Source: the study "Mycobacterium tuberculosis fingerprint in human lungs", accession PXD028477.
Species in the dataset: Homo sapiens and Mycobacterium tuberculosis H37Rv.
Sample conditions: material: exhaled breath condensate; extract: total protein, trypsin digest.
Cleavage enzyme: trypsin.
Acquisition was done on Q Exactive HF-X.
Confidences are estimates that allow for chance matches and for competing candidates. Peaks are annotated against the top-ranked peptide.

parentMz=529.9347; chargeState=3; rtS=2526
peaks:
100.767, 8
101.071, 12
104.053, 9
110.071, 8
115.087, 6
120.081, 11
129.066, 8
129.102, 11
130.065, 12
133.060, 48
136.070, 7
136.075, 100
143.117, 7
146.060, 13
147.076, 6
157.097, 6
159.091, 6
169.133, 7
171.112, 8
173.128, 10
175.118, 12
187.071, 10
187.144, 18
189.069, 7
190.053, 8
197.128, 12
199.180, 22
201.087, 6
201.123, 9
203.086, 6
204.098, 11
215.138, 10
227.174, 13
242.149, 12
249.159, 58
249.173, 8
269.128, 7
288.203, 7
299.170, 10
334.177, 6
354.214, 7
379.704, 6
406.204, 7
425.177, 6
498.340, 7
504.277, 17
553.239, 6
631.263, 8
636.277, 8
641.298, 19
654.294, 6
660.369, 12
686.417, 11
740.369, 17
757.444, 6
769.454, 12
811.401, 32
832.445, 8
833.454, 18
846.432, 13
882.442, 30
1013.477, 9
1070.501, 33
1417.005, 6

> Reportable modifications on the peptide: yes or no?
Nope.

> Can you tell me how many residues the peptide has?
It has 15 residues.

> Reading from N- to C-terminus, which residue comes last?
Arginine (R)

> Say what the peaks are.
175.118: y1 +R | 641.298: y5 | 740.369: y6 +V | 811.401: y7 +A | 406.204: y7²⁺ | 882.442: y8 +A | 1013.477: y9 +M | 1070.501: y10 +G | 334.177: b3 +YLG | 249.159: a2 | 242.149: int LGA | 299.170: int GAIG | 104.053: imm M | 110.071: imm H | 136.075: imm Y

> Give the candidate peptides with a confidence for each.
YLGAIGMAAVEAHER
Chance of being right: 99%
Alternative assignments: none close

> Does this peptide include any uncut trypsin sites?
No.

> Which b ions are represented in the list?
b3.